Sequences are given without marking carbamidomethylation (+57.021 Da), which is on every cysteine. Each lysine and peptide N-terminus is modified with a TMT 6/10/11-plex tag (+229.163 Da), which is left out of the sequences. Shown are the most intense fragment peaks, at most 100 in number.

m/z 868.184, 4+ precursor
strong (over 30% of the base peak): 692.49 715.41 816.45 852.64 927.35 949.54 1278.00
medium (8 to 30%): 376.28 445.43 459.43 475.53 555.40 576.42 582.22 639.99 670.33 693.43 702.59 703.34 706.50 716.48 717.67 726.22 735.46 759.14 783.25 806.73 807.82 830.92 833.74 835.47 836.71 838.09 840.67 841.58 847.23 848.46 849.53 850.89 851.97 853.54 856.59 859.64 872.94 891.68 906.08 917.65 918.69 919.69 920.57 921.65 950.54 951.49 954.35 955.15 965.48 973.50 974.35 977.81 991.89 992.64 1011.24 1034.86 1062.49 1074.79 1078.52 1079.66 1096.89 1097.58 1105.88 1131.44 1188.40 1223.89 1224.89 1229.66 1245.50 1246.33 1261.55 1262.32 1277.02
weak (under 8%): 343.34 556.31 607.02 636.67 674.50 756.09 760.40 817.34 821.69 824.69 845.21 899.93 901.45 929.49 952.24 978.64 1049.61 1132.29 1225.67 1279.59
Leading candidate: LPDHPQPM[Oxidation]EILNLYLGDSLEPHPGECPR (confidence 0.99)
Modifications: oxidation on M8
Calculated monoisotopic mass: 3468.7009 Da
Intensity explained: 34%
Species: Homo sapiens
Identified fragments:
m/z 852.64: y(7)+
m/z 715.41: y(6)+
m/z 692.49: b(4)+
m/z 949.54: y(8)+
m/z 950.54: y(8)+ isotope
m/z 459.43: b(6)++
m/z 716.48: y(6)+ isotope
m/z 639.99: y(11)++
m/z 693.43: b(4)+ isotope
m/z 917.65: b(6)+
m/z 555.40: b(3)+
m/z 835.47: y(7)-NH3+
m/z 853.54: y(7)+ isotope
m/z 954.35: b(14)++
m/z 918.69: b(6)+ isotope
m/z 1096.89: b(17)++
m/z 702.59: b(10)++
m/z 759.14: b(11)++
m/z 977.81: y(17)++
m/z 1078.52: y(9)+
m/z 674.50: b(4)-H2O+
m/z 343.34: b(1)+
m/z 556.31: b(3)+ isotope

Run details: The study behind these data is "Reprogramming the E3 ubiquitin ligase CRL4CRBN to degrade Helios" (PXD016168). The sample derives from Homo sapiens. Sample details: run type: fraction series; strain: Jurkat; material: cells; health: T-cell acute lymphoblastic leukemia cell line; time: 4 hours; tmt channels: vehicle (DMSO) x3, ALV1 1 µM, ALV2 1 µM; fraction: 19. Protease for the digest: trypsin. Fragmentation by CID; spectra measured on Orbitrap Fusion Lumos. Fragment m/z values are accurate only to about 0.5.